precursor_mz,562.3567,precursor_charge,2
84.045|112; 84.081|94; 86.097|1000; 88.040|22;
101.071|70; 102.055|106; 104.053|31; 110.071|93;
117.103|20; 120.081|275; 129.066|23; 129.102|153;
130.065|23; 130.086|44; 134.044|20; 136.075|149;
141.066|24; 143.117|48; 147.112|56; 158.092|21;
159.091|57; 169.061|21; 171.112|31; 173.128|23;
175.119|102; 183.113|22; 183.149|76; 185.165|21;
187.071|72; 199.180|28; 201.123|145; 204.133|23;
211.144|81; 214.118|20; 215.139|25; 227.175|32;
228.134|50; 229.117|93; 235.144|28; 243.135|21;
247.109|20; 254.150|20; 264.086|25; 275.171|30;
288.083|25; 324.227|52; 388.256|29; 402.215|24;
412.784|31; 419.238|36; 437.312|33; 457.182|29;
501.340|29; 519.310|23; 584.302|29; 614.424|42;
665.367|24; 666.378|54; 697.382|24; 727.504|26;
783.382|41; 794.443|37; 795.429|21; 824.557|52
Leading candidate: EGIPLIILAGK
Certainty: 99%
Alternative assignments: none found
Modifications: none
Precursor mass error: -2.1 ppm
Share of listed intensity explained: 49%
Bonds covered: 9 of 10
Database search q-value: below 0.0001
Protein: Iron-responsive element-binding protein 2 (IREB2, P48200)
Location: 837-847
Protein's organism: Homo sapiens
Peak annotations:
84.045|112 <imm(E-H2O)>; 84.081|94 <imm(K-NH3)>; 86.097|1000 <imm(L/I)>; 88.040|22 <?>;
101.071|70 <?>; 102.055|106 <a1>; 104.053|31 <?>; 110.071|93 <?>;
117.103|20 <?>; 120.081|275 <?>; 129.066|23 <?>; 129.102|153 <y1-H2O>;
130.065|23 <?>; 130.086|44 <y1-NH3>; 134.044|20 <?>; 136.075|149 <?>;
141.066|24 <?>; 143.117|48 <?>; 147.112|56 <y1>; 158.092|21 <?>;
159.091|57 <?>; 169.061|21 <b2-H2O>; 171.112|31 <?>; 173.128|23 <?>;
175.119|102 <?>; 183.113|22 <?>; 183.149|76 <?>; 185.165|21 <?>;
187.071|72 <b2>; 199.180|28 <?>; 201.123|145 <?>; 204.133|23 <y2>;
211.144|81 <?>; 214.118|20 <?>; 215.139|25 <?>; 227.175|32 <?>;
228.134|50 <?>; 229.117|93 <?>; 235.144|28 <?>; 243.135|21 <?>;
247.109|20 <?>; 254.150|20 <?>; 264.086|25 <?>; 275.171|30 <y3>;
288.083|25 <?>; 324.227|52 <int IPL>; 388.256|29 <y4>; 402.215|24 <?>;
412.784|31 <y8++>; 419.238|36 <?>; 437.312|33 <int IPLI>; 457.182|29 <?>;
501.340|29 <y5>; 519.310|23 <?>; 584.302|29 <?>; 614.424|42 <y6>;
665.367|24 <?>; 666.378|54 <?>; 697.382|24 <?>; 727.504|26 <y7>;
783.382|41 <?>; 794.443|37 <?>; 795.429|21 <?>; 824.557|52 <y8>

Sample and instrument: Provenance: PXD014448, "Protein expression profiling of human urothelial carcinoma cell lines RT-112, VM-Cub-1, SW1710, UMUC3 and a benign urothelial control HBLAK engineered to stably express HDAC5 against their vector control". Species sampled: Homo sapiens. Sample details: strain: VM-CUB-1; material: cultured cells; genotype: HDAC5 overexpression (lentiviral); health: urothelial carcinoma; medium: DMEM GlutaMAX with 10% fetal calf serum. The peptides result from digestion with trypsin. Instrument and fragmentation method: Q Exactive, HCD.